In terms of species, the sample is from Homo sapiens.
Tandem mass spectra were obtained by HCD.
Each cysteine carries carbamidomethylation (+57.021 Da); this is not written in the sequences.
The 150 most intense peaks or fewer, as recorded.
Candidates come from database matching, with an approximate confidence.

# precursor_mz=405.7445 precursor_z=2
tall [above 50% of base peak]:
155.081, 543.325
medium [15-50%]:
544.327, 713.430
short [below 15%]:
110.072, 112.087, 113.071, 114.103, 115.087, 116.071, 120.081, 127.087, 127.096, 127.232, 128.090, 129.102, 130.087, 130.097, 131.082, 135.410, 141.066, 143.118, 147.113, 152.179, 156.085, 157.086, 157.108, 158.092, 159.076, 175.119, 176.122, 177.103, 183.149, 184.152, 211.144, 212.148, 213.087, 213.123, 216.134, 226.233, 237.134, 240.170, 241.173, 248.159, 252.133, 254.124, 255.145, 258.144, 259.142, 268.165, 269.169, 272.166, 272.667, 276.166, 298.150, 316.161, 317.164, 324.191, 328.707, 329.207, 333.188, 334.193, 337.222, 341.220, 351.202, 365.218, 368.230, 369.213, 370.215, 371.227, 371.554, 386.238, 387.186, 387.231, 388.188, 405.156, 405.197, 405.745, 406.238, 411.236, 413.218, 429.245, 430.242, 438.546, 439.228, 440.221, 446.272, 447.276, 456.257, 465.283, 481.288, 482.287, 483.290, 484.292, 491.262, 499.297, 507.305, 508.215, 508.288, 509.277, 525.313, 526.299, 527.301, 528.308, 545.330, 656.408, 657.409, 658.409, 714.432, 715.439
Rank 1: PGIPIGTR
Posterior probability: 0.99
Could also be: none in contention
Modified residues: none
Calculated monoisotopic mass: 809.4759 Da
Matched intensity: 93%
Backbone bonds with an ion: 7 of 7
Stretches of unproven order: none
Assigned peaks: y5 543.325, b2 155.081, y5 iso1 544.327, y7 713.430, b3 268.165, y5^2 272.166, y3 333.188, y7 iso1 714.432, a2 127.087, y4 446.272, y5-NH3 526.299, a3 240.170, IP-CO internal 183.149, b2 iso1 156.085, y1 175.119, y5 iso2 545.330, y6 656.408, y5-H2O 525.313, y3-NH3 316.161, y5^2 iso1 272.667, y5-NH3 iso1 527.301, p^2 405.745, IP internal 211.144, b3 iso1 269.169, y6 iso1 657.409, y4 iso1 447.276, y1-NH3 158.092, y7 iso2 715.439, PIGT internal 369.213, y3 iso1 334.193, y4-NH3 429.245, a4 337.222, y6^2 328.707, b4 365.218, a3 iso1 241.173, IP-CO internal iso1 184.152, y2-NH3 259.142, y2 276.166, a2 iso1 128.090, y1 iso1 176.122, y5-NH3 iso2 528.308, immonium R-NH3 112.087, y3-NH3 iso1 317.164, GT-CO internal 131.082, IP internal iso1 212.148, PIGT internal iso1 370.215, y6^2 iso1 329.207, y6 iso2 658.409, y1-H2O 157.108, GT-H2O internal 141.066, GT internal 159.076